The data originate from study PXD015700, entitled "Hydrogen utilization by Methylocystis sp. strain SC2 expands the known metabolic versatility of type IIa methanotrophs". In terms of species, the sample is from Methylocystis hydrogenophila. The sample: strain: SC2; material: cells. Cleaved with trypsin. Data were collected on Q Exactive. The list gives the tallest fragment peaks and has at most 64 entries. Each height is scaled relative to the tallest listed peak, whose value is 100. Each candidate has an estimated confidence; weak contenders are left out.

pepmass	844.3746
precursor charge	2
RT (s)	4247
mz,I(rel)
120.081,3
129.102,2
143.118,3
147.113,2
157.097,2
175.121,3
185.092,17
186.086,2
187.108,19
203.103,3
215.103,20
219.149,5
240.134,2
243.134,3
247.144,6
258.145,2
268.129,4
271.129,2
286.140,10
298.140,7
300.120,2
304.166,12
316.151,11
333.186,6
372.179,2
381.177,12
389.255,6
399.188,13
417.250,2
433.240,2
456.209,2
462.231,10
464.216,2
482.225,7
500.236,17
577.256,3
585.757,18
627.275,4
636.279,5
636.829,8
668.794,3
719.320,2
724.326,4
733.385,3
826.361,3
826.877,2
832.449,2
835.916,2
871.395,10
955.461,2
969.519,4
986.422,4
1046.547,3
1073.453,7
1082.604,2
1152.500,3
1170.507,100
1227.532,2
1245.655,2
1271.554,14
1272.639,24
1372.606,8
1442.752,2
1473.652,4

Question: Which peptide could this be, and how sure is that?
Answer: DVTTTPSDFFDEGTR
Chance of being right: 0.99

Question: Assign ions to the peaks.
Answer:
120.081 → immonium F
157.097 → internal-PS-28
175.121 → y1
185.092 → internal-PS
187.108 → a2
203.103 → internal-TT
215.103 → b2
268.129 → internal-TPS-18
286.140 → internal-TPS
298.140 → b3-18
300.120 → internal-PSD
316.151 → b3
333.186 → y3
399.188 → b4-18
462.231 → y4
500.236 → b5-18
577.256 → y5
585.757 → y10^2
627.275 → y11-18^2
636.279 → y11^2
724.326 → y6
871.395 → y7
986.422 → y8
1073.453 → y9
1152.500 → y10-18
1170.507 → y10
1271.554 → y11
1372.606 → y12
1473.652 → y13

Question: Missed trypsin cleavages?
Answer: None.

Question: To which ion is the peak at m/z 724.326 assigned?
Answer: What appears at m/z 724.326 is y6, namely the last 6 residues (FDEGTR), charge 1+.

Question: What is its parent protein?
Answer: Outer membrane assembly lipoprotein YfiO (EHO51_12180, A0A3G8M7Z8, Methylocystis rosea), residues 113 to 127.

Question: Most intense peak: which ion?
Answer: Ion: y10. m/z: 1170.507. Corresponds to the last 10 residues (PSDFFDEGTR), charge 1+.